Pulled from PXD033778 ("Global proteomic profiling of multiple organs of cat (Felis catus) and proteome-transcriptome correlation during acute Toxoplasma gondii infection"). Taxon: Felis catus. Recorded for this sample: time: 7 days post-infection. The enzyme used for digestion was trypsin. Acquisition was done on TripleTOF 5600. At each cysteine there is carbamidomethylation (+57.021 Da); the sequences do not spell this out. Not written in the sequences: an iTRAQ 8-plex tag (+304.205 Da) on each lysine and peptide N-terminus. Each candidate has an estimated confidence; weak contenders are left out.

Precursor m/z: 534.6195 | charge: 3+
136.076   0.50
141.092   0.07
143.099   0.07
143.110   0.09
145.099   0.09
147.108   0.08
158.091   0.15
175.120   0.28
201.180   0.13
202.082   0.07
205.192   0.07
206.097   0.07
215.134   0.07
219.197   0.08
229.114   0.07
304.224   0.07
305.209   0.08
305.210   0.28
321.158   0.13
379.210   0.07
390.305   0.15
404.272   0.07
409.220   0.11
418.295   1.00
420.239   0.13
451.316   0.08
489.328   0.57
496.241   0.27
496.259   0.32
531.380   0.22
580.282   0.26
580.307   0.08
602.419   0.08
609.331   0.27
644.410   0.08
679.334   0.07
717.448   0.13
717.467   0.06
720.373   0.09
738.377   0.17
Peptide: LALDM(+15.99)EISAYR (0.99)
Modified residues: oxidation on M5
Chemical formula: C63[13C]7H116N17[15N]O22S
Theoretical neutral mass: 1600.8437 Da
Bonds covered: 9 of 10
Measured neutral mass: 1600.837 Da
Fragment assignments: 136.076: imm Y; 158.091: y1-NH3; 175.120: y1; 305.210: tag ion; 321.158: y2-NH3; 390.305: a1; 409.220: y3; 418.295: b1; 489.328: b2; 496.259: y4; 602.419: b3; 609.331: y5; 717.448: b4; 720.373: y6-H2O; 738.377: y6